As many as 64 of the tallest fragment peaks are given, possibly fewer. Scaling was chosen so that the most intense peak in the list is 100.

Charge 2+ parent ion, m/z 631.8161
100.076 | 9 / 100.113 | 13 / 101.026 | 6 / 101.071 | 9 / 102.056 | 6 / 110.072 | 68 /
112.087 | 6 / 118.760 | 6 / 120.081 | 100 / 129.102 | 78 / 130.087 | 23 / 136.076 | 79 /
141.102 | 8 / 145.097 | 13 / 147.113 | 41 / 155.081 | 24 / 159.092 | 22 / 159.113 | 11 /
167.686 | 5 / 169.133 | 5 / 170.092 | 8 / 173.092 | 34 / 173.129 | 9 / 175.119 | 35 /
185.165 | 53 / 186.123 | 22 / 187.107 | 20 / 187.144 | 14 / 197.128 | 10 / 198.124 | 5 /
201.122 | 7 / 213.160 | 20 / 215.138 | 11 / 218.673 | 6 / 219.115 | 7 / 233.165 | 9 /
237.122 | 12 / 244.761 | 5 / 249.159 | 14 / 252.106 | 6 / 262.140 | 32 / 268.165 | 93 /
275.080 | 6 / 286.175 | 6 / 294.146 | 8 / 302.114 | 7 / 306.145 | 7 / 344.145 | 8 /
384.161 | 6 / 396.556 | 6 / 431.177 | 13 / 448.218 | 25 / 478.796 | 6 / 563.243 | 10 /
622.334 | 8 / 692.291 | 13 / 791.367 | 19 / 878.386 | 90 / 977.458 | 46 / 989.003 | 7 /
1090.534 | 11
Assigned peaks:
| m/z | ion |
|---|---|
| 147.113 | y1 +K |
| 262.140 | y2 +D |
| 448.218 | y3 +W |
| 563.243 | y4 +D |
| 692.291 | y5 +E |
| 791.367 | y6 +V |
| 878.386 | y7 +S |
| 977.458 | y8 +V |
| 1090.534 | y9 +I |
| 173.092 | b2 +AT |
| 286.175 | b3 +I |
| 129.102 | y1-H2O |
| 130.087 | y1-NH3 |
| 431.177 | y7-NH3^2 |
| 155.081 | b2-H2O |
| 268.165 | b3-H2O |
| 145.097 | a2 |
| 159.113 | internal VS-CO |
| 185.165 | internal IV-CO |
| 187.107 | internal VS |
| 187.144 | internal TI-CO |
| 197.128 | internal TI-H2O |
| 213.160 | internal IV |
| 215.138 | internal TI |
| 302.114 | internal DW |
| 344.145 | internal VED |
| 102.056 | imm E |
| 159.092 | imm W |
Possible sequences: {"ATIVSVEDWDK": "almost certain"}
Mods: none; Elemental formula: C56H87N13O20; Precursor mass error: -1.1 ppm; Matched intensity: 59%; Bond coverage: 9 of 10; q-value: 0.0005; Protein: E3 ubiquitin-protein ligase RNF123 (Rnf123, Q5XPI3); Species: Mus musculus

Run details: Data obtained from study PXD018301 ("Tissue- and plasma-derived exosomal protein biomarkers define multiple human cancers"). The study covers Homo sapiens and Mus musculus. Sample conditions: material: exosomes from cell culture supernatant; extract: sequential ultracentrifugation, tryptic digest. Protease for the digest: trypsin. Fragmentation was done with HCD.